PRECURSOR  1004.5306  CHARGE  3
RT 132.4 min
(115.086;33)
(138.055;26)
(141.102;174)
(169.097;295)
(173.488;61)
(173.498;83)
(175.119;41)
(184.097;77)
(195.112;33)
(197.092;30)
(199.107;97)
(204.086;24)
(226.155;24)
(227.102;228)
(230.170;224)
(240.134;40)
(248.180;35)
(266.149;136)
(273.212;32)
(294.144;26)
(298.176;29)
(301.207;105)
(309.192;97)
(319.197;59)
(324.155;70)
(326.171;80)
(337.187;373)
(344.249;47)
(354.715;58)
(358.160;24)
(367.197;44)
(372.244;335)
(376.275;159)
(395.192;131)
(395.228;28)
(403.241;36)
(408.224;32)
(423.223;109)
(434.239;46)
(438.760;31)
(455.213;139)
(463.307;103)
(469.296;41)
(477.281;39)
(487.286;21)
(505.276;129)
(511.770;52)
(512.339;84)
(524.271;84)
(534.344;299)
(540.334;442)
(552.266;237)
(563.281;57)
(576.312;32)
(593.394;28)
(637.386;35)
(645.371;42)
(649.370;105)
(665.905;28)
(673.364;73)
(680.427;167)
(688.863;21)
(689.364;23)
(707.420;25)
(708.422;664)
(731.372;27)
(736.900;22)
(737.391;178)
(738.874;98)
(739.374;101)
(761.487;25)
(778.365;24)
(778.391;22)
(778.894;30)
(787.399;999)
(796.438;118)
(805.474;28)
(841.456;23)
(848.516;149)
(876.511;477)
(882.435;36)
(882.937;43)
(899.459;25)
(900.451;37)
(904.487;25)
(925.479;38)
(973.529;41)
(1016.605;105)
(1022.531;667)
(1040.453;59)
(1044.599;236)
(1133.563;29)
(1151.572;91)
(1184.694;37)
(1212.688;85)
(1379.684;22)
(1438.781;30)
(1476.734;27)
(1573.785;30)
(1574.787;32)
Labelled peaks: 376.275 [y1 +K(+229.16)] | 463.307 [y2 +S] | 534.344 [y3 +A] | 649.370 [y4 +D] | 796.438 [y5 +F] | 925.479 [y6 +E] | 1022.531 [y7 +P] | 511.770 [y7 2+] | 1151.572 [y8 +E] | 1379.684 [y9 +K(+100.02)] | 1476.734 [y10 +P] | 738.874 [y10 2+] | 1573.785 [y11 +P] | 787.399 [y11 2+] | 900.451 [y13 2+ +PE] | 301.207 [b1 +(+229.16)-A] | 372.244 [b2 +A] | 469.296 [b3 +P] | 540.334 [b4 +A] | 637.386 [b5 +P] | 708.422 [b6 +A] | 805.474 [b7 +P] | 876.511 [b8 +A] | 1044.599 [b10 +PA] | 1212.688 [b12 +PA] | 1438.781 [b14 +PE] | 1133.563 [y8-H2O] | 778.391 [y11-H2O 2+] | 273.212 [a1] | 344.249 [a2] | 512.339 [a4] | 680.427 [a6] | 848.516 [a8] | 1016.605 [a10] | 1184.694 [a12] | 141.102 [internal AP-CO] | 169.097 [internal AP] | 195.112 [internal PP] | 199.107 [internal PE-CO] | 227.102 [internal PE] | 240.134 [internal APA] | 266.149 [internal PAP] | 298.176 [internal PK(+100.02)-CO] | 324.155 [internal PEP] | 326.171 [internal PK(+100.02)] | 337.187 [internal APAP] | 358.160 [internal K(+100.02)E] | 395.192 [internal PAPE] | 423.223 [internal PPK(+100.02)] | 434.239 [internal PAPAP] | 455.213 [internal PK(+100.02)E] | 505.276 [internal PAPAPA] | 552.266 [internal EPPK(+100.02)] | 563.281 [internal PAPAPE] | 778.365 [internal PEPPK(+100.02)E] | 230.170 [cleaved tag] | 739.374 [y10 2+ M+1] | 778.894 [y11-H2O 2+ M+1] | 1574.787 [y11 M+1]
Candidates:
* (+229.16)-AAPAPAPAPAPAPEPPK(+100.02)EPEFDASK(+229.16), probability 0.90
Modified residues: a TMT 6/10/11-plex tag on the N-terminus, succinylation on K17 and a TMT 6/10/11-plex tag on K25
Molecular formula: C132[13C]8H213N29[15N]2O42
Bonds covered: 21 of 24
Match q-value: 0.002
Measured neutral mass: 3010.570 Da

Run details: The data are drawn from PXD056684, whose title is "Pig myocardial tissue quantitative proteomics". The biological source of the sample is Sus scrofa domesticus. The peptides come from proteins digested with trypsin. Tandem mass spectra were obtained on Orbitrap Fusion by means of HCD fragmentation.